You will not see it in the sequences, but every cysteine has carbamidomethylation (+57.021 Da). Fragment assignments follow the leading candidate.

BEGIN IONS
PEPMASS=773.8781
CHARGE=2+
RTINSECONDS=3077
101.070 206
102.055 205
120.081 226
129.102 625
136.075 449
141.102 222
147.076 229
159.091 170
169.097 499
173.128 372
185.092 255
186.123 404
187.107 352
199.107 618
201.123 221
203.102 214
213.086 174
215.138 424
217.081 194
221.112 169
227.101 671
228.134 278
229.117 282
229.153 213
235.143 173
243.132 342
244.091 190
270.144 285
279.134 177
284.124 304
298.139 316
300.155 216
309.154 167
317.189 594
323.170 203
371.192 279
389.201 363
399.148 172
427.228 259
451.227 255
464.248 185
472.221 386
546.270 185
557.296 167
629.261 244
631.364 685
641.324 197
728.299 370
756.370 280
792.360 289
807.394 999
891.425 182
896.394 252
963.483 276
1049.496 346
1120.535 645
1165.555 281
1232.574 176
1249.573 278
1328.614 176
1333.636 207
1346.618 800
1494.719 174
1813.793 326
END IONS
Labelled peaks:
y6+ 792.36
y7+ 891.43
y9+ 1049.50
y10+ 1120.54
y11+ 1249.57
y12+ 1346.62
b2+ 201.12
y12-H2O+ 1328.61
a2+ 173.13
immonium Q 101.07
immonium E 102.06
immonium Y 136.08
Leading candidate: SLPEASAVRPNQDY
Certainty: 0.90
Mods: none
Chemical formula: C66H103N19O24
Mass error: -0.4 ppm
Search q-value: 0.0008
Taxon: Mus musculus
Order not shown by the fragments: S1-L2, S6-A7, R9-Y14

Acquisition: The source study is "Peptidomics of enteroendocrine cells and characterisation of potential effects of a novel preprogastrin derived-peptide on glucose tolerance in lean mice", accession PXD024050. Species sampled: Mus musculus. The peptides were analyzed without enzymatic digestion. Instrument used: Q Exactive.